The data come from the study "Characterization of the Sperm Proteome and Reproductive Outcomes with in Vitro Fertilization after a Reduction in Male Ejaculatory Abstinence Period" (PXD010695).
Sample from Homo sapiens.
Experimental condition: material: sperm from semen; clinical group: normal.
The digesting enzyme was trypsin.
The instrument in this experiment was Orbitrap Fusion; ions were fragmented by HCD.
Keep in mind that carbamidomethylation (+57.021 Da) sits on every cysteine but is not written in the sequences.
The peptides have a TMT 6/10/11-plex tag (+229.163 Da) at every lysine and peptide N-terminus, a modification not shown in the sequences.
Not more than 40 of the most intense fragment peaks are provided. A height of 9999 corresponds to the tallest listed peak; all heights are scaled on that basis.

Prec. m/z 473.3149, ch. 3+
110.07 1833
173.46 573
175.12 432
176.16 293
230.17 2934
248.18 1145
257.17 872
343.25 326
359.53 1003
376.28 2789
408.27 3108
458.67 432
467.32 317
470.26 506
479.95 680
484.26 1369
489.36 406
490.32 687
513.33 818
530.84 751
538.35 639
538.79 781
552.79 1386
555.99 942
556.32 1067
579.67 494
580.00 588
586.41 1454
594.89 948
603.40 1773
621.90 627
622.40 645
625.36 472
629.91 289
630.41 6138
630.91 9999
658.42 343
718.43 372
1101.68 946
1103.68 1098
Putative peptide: KLN(deam)IGGK (confidence 95%)
PTMs: deamidation on N3
Elemental formula: C56[13C]12H119N12[15N]3O16
Calculated mass: 1416.9273 Da
Precursor error: -3.1 ppm
Explained intensity: 22%
Backbone bonds with an ion: 4 of 6
Protein: Ras-related protein Rab-21 (RAB21, Q9UL25)
Taxon: Homo sapiens
Neutral mass: 1416.923 Da
Ion assignments: cleaved tag (230.17), y1 (376.28), b3^2 (408.27), y3 (490.32), y4 (603.40), y5 (718.43)